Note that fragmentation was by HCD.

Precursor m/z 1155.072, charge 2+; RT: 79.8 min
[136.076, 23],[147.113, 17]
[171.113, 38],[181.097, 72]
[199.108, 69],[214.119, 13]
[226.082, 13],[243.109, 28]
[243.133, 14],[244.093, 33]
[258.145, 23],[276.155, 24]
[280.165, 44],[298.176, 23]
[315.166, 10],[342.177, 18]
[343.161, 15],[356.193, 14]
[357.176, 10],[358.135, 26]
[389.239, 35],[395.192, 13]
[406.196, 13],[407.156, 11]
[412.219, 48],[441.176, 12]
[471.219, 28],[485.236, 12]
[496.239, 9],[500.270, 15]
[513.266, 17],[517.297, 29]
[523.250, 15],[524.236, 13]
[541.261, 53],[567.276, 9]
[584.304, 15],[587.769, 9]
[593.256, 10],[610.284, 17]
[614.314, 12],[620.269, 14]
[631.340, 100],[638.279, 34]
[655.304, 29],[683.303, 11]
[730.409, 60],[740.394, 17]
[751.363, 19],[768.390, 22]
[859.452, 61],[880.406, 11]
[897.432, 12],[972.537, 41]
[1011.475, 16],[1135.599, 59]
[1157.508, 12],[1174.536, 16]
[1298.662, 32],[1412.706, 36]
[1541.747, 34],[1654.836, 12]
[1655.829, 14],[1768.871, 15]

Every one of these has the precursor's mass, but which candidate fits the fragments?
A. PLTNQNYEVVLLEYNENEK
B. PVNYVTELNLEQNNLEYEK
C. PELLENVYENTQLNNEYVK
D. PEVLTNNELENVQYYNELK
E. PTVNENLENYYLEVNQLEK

E, that is, PTVNENLENYYLEVNQLEK. Matched b and y ions stand at 2 for A, 2 for B, 1 for C, 6 for D and 23 for E.

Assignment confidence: 99%
Labelled peaks: [(136.076, "imm Y"), (147.113, "y1"), (171.113, "a2"), (181.097, "b2-H2O"), (199.108, "b2"), (214.119, "int. VN"), (226.082, "int. NE-H2O"), (243.109, "int. NQ"), (243.133, "int. LE"), (244.093, "int. NE"), (258.145, "y2-H2O"), (276.155, "y2"), (280.165, "b3-H2O"), (298.176, "b3"), (315.166, "int. TVN"), (342.177, "int. VNQ"), (343.161, "int. VNE"), (356.193, "int. NQL"), (357.176, "int. ENL"), (358.135, "int. NEN"), (389.239, "y3"), (395.192, "b4-NH3"), (406.196, "int. YLE"), (407.156, "int. ENY"), (412.219, "b4"), (441.176, "int. NYY"), (471.219, "int. NENL"), (485.236, "int. NQLE"), (500.270, "y4-NH3"), (513.266, "a5"), (517.297, "y4"), (523.250, "b5-H2O"), (524.236, "b5-NH3"), (541.261, "b5"), (614.314, "y5-NH3"), (631.340, "y5"), (638.279, "b6-NH3"), (655.304, "b6"), (730.409, "y6"), (740.394, "a7"), (751.363, "b7-NH3"), (768.390, "b7"), (859.452, "y7"), (880.406, "b8-NH3"), (897.432, "b8"), (972.537, "y8"), (1011.475, "b9"), (1135.599, "y9"), (1157.508, "b10-NH3"), (1174.536, "b10"), (1298.662, "y10"), (1412.706, "y11"), (1541.747, "y12"), (1654.836, "y13"), (1655.829, "y13 isotope"), (1768.871, "y14")]